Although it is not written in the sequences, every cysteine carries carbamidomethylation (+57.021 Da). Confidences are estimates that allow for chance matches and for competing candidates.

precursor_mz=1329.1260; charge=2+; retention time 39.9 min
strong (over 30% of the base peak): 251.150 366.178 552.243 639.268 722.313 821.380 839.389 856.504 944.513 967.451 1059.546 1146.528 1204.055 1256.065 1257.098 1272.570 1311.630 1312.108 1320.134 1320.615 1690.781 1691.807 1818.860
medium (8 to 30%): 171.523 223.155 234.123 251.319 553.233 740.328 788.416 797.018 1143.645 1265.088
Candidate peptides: {"LHDGESTVQGNSMLEDRPTSNLEK": 0.99}
Precursor error: -0.9 ppm
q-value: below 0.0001
Source protein: Unconventional myosin-VIIa (MYO7A, Q13402)
Organism: Homo sapiens
Measured neutral mass: 2656.237 Da
Order not shown by the fragments: G4-E5, G10-E15, P18-E23
Assignments:
y7	788.416
y8	944.513
y9	1059.546
y15	1690.781
y16	1818.860
y21^2	1146.528
y22^2	1204.055
y23^2	1272.570
b2	251.150
b3	366.178
b5	552.243
b6	639.268
b7	740.328
b8	839.389
b9	967.451
b23^2	1256.065
b7-18	722.313
b8-18	821.380
a2	223.155
p-18^2	1320.134
p-17^2	1320.615

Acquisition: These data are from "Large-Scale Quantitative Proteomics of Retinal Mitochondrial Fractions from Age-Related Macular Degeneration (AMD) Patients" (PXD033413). The sample was obtained from Homo sapiens. Sample conditions: material: retinal pigment epithelium, organelle-enriched fraction; clinical group: early AMD (Minnesota Grading System stage 2). Digestion: trypsin. The instrument used was Orbitrap Fusion Lumos.